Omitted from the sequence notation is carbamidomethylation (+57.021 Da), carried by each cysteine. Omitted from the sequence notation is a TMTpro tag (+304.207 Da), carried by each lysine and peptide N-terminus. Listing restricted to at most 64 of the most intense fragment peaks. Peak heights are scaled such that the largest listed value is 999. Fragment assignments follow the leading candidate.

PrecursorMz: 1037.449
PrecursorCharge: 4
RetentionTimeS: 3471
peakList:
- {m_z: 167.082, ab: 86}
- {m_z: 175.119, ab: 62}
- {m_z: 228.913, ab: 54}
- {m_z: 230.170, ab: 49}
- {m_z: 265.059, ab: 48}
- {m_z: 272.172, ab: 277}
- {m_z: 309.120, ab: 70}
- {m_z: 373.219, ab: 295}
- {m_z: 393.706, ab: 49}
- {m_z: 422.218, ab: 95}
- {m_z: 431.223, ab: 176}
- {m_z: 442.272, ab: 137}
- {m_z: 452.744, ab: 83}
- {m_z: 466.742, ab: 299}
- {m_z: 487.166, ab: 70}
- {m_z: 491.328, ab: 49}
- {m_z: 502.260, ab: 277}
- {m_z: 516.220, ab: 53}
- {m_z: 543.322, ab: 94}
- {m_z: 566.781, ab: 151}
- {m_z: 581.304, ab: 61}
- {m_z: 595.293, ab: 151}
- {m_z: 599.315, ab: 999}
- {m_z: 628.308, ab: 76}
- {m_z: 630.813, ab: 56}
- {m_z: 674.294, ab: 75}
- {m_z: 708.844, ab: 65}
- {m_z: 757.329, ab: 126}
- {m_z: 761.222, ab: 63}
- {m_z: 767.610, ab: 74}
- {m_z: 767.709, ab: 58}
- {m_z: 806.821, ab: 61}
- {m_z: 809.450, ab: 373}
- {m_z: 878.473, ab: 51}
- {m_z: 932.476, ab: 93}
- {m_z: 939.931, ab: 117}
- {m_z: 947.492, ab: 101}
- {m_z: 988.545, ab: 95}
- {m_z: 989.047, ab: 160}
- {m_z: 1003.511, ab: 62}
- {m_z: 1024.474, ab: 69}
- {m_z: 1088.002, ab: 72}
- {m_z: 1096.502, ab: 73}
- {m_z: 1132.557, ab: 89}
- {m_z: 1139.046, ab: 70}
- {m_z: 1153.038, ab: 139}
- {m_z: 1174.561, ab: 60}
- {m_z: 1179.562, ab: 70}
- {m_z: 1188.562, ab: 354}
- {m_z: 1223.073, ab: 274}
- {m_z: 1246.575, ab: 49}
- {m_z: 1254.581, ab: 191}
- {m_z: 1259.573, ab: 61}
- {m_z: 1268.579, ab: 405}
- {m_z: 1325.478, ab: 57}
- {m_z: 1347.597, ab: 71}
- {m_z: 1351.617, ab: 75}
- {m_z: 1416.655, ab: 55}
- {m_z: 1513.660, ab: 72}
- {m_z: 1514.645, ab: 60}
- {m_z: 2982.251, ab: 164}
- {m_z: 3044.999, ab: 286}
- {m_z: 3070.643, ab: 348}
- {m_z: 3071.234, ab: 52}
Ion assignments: 175.119 y1 +R | 272.172 y2 +P | 373.219 y3 +T | 502.260 y4 +E | 599.315 y5 +P | 809.450 y7 +PL | 674.294 y11++ | 442.272 b1 +H | 543.322 b2 +T | 431.223 b6++ | 932.476 b7 +A | 466.742 b7++ | 1003.511 b8 +A | 1132.557 b9 +E | 566.781 b9++ | 595.293 b10++ +G | 630.813 b11++ +A | 1024.474 b18++ | 1096.502 b20++ +GS | 1153.038 b21++ +L | 1188.562 b22++ +A | 1268.579 b23++ +C | 581.304 y5-H2O | 878.473 y8-H3PO4 | 1513.660 y13-H3PO4 | 757.329 y13-H3PO4++ | 393.706 b5-H2O++ | 422.218 b6-H2O++ | 1179.562 b22-H2O++ | 1259.573 b23-H2O++ | 1351.617 b25-H3PO4++ | 265.059 internal-PS(ph)
Shortlist: {"HTSSSGAAEGASCSERPAGSLACPS(ph)PNCS(ph)PLPETPR": "99%"}
Modified residues: phosphorylation on S25 and phosphorylation on S29
Chemical formula: C155[13C]7H263N49[15N]2O66P2S3
Calculated monoisotopic mass: 4145.7604 Da
Explained intensity: 63%
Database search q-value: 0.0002
Order not fixed by the main ion series: S3-G6, S12-A18, G19-S20, P24-S25, P26-S29, P30-L31

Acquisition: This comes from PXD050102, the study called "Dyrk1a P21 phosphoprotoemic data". In terms of species, the sample is from Mus musculus. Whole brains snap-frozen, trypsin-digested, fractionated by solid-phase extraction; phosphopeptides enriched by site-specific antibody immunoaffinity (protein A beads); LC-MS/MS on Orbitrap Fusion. Conditions of this sample: material: whole brain; time: postnatal day 21; extract: phosphopeptide immunoaffinity enrichment. Proteins were cut into peptides with trypsin. Recorded with HCD fragmentation (instrument: Orbitrap Fusion).